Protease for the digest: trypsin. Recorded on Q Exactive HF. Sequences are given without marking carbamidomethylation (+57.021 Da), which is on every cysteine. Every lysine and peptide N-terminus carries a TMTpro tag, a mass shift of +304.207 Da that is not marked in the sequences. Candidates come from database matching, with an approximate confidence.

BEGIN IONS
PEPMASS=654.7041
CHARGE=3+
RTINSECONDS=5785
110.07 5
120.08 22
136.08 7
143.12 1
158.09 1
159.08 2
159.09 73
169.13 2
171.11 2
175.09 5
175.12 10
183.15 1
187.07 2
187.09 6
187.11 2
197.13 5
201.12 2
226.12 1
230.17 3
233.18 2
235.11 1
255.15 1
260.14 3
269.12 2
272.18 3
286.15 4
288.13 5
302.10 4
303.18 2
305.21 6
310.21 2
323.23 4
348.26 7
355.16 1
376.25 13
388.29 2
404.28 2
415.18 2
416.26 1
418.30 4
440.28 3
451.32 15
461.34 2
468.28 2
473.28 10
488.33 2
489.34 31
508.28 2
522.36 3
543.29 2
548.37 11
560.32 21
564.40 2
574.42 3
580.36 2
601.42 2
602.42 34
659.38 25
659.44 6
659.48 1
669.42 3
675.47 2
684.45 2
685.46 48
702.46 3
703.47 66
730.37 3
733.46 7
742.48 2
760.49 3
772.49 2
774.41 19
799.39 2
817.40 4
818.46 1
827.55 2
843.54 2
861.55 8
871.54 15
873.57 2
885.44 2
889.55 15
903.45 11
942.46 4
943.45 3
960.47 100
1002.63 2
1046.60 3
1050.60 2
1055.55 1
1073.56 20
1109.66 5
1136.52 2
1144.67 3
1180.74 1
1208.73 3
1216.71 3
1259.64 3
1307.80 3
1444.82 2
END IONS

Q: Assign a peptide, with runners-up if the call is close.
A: ALITWIGEDVSGLQR - 0.99

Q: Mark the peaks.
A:
y1	175.12
y2	303.18
y3	416.26
y4	473.28
y5	560.32
y6	659.38
y7	774.41
y8	903.45
y9	960.47
y10	1073.56
y11	1259.64
b1	376.25
b2	489.34
b3	602.42
b4	703.47
b5	889.55
b6	1002.63
y1-NH3	158.09
y2-NH3	286.15
y5-NH3	543.29
y8-H2O	885.44
y9-H2O	942.46
y9-NH3	943.45
y10-H2O	1055.55
b4-H2O	685.46
b5-H2O	871.54
a1	348.26
a2	461.34
a3	574.42
a4	675.47
a5	861.55
internal-IG-CO	143.12
internal-GE-CO	159.08
internal-IG	171.11
internal-GE	187.07
internal-VS	187.11
internal-TW-CO	260.14
internal-TW	288.13
internal-GED	302.10
internal-IGED	415.18
immonium W	159.09
cleaved tag	305.21

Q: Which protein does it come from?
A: Coactosin-like protein (Cotl1, B0BNA5), residues 77 to 91.

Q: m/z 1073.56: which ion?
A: Peak at m/z 1073.56, assigned y10: the last 10 residues (IGEDVSGLQR), charge 1+.

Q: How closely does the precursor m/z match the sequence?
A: Calc. m/z 654.7042, error -0.1 ppm.

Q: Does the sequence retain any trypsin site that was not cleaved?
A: None present.